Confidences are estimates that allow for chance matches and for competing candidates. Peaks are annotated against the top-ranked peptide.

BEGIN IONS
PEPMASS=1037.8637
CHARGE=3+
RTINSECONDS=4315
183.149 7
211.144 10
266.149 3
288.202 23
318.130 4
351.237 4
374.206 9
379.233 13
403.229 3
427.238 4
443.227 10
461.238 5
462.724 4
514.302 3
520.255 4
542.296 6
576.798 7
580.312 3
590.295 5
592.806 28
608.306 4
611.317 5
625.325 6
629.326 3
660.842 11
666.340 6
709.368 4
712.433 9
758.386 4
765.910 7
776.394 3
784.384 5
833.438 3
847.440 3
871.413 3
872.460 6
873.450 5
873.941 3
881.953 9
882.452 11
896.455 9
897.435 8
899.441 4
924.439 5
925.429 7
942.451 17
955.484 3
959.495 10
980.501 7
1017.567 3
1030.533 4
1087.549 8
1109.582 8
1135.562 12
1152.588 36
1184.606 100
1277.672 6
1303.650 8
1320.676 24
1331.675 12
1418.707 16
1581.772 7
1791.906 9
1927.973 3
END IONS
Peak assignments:
y2 288.20
y3 403.23
y6 712.43
y7 872.46
y8 959.50
y9 1030.53
y10 1087.55
y11 1184.61
y11^2+ 592.81
y12 1331.68
y12^2+ 666.34
y13 1418.71
y14 1581.77
y16 1791.91
y16^2+ 896.46
y18^2+ 980.50
b2 318.13
b6 784.38
b7 871.41
b8 942.45
b9^2+ 520.26
b10 1152.59
b10^2+ 576.80
b11^2+ 625.33
b12 1320.68
b12^2+ 660.84
b13^2+ 709.37
b14^2+ 765.91
b15^2+ 847.44
b17 1927.97
b8-18 924.44
b8-17 925.43
b8-18^2+ 462.72
b10-17 1135.56
b12-17 1303.65
b16-18^2+ 881.95
b16-17^2+ 882.45
b17-18^2+ 955.48
internal-PL-28 183.15
internal-PL 211.14
internal-PAP 266.15
internal-PLY 374.21
internal-APLP 379.23
internal-PLYS 461.24
internal-PAPLY 542.30
internal-PLYSF 608.31
internal-PAPLYS 629.33
Ranked matches:
#1 (+43.01)-HHPQQLSAPLPAPLYSFPGASC(+57.02)PVLDLR - 99%
Elemental formula: C141H215N39O39S
Intensity explained: 86%
Taxon: Homo sapiens

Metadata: The biological material was derived from Homo sapiens. Experimental condition: strain: BT-474; material: cultured breast cancer cells; extract: full proteome, hydrophilic strong anion exchange fractionation; fraction: 5. Digestion protease: trypsin. These are HCD spectra.